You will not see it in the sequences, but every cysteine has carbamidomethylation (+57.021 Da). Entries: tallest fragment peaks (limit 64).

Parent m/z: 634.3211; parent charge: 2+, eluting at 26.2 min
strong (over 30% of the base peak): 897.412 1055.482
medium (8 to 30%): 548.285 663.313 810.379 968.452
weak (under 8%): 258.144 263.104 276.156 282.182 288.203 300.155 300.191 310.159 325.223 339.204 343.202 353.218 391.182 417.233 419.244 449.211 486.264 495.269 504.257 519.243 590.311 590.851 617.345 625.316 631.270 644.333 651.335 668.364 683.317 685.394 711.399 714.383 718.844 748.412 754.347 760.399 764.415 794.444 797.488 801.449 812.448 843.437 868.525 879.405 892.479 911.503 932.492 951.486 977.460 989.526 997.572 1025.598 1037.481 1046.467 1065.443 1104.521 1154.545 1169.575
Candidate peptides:
  LVSASFDEMLR	very high, 99%
Molecular formula: C55H90N14O18S; Intensity explained: 69%; Backbone bonds with an ion: 9 of 10; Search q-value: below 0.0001; Precursor neutral mass: 1266.628 Da
Annotation: 288.20 y2; 419.24 y3; 548.29 y4; 663.31 y5; 810.38 y6; 897.41 y7; 449.21 y7^2; 968.45 y8; 1055.48 y9; 1154.55 y10; 300.19 b3; 879.41 y7-H2O; 519.24 y9-H2O^2; 282.18 b3-H2O; 353.22 b4-H2O; 625.32 precursor-H2O^2; 258.14 internal VSA; 263.10 internal FD

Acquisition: Sample source (organism): Myxococcus xanthus. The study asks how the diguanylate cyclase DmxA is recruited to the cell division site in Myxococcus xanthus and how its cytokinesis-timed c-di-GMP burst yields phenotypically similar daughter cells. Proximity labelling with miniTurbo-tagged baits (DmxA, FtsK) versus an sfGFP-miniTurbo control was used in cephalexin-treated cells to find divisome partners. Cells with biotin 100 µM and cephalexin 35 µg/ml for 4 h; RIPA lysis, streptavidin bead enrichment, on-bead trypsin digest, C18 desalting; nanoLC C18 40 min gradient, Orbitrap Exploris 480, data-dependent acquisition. The digestion used trypsin. The spectra come from Orbitrap Exploris 480, and fragmentation was by HCD.